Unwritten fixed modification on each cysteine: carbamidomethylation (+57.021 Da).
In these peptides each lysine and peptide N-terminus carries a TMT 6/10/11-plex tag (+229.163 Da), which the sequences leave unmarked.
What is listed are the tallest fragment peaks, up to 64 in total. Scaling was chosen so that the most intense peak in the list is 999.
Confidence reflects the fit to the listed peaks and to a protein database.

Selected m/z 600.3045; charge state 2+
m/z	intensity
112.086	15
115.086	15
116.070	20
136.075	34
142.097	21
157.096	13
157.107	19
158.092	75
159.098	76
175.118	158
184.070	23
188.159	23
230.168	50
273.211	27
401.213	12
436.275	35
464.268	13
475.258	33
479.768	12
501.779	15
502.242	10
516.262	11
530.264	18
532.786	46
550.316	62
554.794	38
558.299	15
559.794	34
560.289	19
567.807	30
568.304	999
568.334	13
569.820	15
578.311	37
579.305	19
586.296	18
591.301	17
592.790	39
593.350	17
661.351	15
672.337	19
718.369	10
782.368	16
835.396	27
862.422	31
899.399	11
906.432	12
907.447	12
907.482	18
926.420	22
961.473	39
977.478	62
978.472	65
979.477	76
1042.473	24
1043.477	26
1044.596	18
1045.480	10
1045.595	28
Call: AYNM[+15.9949]GSGVR (99%)
Elemental formula: C47[13C]4H83N14[15N]O16S
Bonds covered: 7 of 8
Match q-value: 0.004
Precursor neutral mass: 1198.594 Da
Order not shown by the fragments: S6-G7
Peak identities:
ion	m/z
parent-CH4SO++	568.304
y1	175.118
y1-NH3	158.092
a3	550.316
cleaved tag	230.168
b3	578.311
a2	436.275
Y immonium	136.075
y5	475.258
b7-CH4SO	862.422
y8-CH4SO	835.396
a1	273.211
b7	926.420
y7-CH4SO	672.337
y1-H2O	157.107
parent-H2O++	591.301
b5	782.368
y6-CH4SO	558.299
b4-CH4SO	661.351
R-NH3 immonium	112.086
b2	464.268
y4-NH3	401.213
y8	899.399
b5-CH4SO	718.369

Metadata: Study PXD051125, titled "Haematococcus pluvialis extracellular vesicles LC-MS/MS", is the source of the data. Recorded for this sample: organism: Haematococcus pluvialis; material: extracellular vesicles from culture medium; treatment: high light (350 µmol/m2/s) and sodium acetate (45 mM) stress; extract: exosome protein extraction kit, tryptic peptides; method: TMT labelling, HPLC fractionation, LC-MS/MS. Cleaved with trypsin.